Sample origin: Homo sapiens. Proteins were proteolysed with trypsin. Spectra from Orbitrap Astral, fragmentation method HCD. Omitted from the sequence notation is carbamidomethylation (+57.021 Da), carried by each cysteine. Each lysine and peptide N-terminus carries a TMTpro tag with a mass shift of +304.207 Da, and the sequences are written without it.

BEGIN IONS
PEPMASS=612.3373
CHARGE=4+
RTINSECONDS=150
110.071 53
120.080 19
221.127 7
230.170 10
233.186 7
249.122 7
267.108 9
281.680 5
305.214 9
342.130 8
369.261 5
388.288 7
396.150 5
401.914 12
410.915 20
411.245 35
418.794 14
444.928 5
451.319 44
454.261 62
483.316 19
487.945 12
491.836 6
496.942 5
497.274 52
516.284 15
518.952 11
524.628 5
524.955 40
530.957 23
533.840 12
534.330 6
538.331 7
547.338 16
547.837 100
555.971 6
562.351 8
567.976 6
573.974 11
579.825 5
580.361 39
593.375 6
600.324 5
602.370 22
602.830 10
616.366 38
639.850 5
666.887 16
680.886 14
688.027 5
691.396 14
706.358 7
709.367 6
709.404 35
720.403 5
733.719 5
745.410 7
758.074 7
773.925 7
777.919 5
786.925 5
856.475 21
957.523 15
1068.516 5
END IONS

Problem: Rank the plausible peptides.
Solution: KVEEHEETFEEK
Certainty: high, 99%

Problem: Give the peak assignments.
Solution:
547.837: b4++
454.261: b6+++
110.071: H immonium
497.274: b7+++
451.319: y1+
580.361: y2+
616.366: b5++
411.245: b5+++
709.404: y3+
530.957: b8+++
856.475: y4+
120.080: F immonium
483.316: b3++
957.523: y5+
691.396: y3-H2O+
680.886: b6++
418.794: b2++
305.214: tag ion
267.108: EH internal
562.351: y2-H2O+
221.127: TF-CO internal
249.122: TF internal
745.410: b7++
369.261: b1++
396.150: EEH internal
281.680: y2-H2O++
786.925: b8-H2O++

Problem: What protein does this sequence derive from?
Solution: Neurofilament medium polypeptide (NEFM, P07197), residues 882 to 893.

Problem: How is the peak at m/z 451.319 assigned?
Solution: The annotation at m/z 451.319 is y1+, which stands for the last residue (K), charge 1+.

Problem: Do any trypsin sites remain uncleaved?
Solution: 1 in total, after K1.

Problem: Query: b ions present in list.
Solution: b1, b2, b3, b4, b5, b6, b7 and b8.